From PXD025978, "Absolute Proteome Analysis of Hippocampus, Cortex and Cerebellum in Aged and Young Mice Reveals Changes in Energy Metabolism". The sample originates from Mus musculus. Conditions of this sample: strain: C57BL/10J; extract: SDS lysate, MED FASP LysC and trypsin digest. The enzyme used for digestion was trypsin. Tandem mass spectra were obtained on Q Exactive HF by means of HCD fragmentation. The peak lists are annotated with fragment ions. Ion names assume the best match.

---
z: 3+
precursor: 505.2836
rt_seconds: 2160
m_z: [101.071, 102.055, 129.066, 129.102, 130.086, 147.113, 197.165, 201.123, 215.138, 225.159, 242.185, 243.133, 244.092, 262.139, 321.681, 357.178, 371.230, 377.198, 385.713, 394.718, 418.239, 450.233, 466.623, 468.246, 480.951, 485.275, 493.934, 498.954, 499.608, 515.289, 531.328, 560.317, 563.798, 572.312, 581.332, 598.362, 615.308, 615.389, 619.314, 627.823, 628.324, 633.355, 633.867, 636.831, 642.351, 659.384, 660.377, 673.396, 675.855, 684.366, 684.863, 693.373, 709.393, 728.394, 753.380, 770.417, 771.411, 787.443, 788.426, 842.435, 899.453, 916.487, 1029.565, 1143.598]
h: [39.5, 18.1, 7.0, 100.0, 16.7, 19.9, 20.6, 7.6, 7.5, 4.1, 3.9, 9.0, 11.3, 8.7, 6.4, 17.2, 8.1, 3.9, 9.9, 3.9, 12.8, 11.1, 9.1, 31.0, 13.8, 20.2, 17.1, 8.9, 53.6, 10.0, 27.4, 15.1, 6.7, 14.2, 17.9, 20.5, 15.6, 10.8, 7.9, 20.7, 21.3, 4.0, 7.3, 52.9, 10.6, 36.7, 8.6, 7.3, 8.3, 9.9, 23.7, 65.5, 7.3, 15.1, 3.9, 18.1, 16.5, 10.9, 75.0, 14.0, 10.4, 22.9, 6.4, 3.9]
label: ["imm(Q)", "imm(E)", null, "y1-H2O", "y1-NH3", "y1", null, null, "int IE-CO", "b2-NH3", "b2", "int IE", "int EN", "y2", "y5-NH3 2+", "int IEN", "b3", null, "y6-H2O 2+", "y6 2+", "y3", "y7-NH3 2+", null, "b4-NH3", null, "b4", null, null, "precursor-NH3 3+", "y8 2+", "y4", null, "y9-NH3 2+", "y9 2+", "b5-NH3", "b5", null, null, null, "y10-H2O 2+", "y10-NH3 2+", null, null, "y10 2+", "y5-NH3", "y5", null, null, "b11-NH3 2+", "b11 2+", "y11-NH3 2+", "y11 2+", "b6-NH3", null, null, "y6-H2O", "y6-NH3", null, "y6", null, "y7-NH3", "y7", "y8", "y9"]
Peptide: KIENLQEQLRDK
Certainty: firm
Mods: none
Error: +2.0 ppm
Cleavages seen: 11 of 11
Precursor neutral mass: 1512.829 Da
Residues the ladder does not order: none
Apparently also in the isolation window: ERLESLNIQREK [z=3] - y4 560.317, b5 615.308, y5 673.396, b6 728.394, y6 787.443, b7 842.435